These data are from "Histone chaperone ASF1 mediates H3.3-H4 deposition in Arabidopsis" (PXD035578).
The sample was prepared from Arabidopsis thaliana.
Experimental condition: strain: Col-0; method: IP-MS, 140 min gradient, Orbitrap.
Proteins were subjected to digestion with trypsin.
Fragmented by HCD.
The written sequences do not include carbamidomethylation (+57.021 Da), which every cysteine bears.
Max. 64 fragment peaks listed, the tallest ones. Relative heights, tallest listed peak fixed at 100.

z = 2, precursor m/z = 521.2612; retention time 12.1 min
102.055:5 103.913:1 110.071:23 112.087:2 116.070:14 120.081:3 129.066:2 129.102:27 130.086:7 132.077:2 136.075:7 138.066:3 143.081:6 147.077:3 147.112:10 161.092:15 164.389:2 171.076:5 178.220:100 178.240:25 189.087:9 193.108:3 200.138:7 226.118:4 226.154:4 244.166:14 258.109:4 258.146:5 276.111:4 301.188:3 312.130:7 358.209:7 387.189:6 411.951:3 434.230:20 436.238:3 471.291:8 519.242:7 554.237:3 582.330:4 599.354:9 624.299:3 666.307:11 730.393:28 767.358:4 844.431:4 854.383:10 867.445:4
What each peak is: 147.112 y1 | 244.166 y2 | 301.188 y3 | 358.209 y4 | 471.291 y5 | 599.354 y6 | 730.393 y7 | 867.445 y8 | 434.230 y8^2 | 312.130 b3 | 129.102 y1-H2O | 130.086 y1-NH3 | 226.154 y2-H2O | 582.330 y6-NH3 | 666.307 b6-H2O | 147.077 a2 | 110.071 immonium H
Match: SSHMQLGGPK [99%]
PTMs: none | Elemental formula: C43H72N14O14S | Bond coverage: 8 of 9 | Observed mass: 1040.508 Da | Termini: one end was not made by the enzyme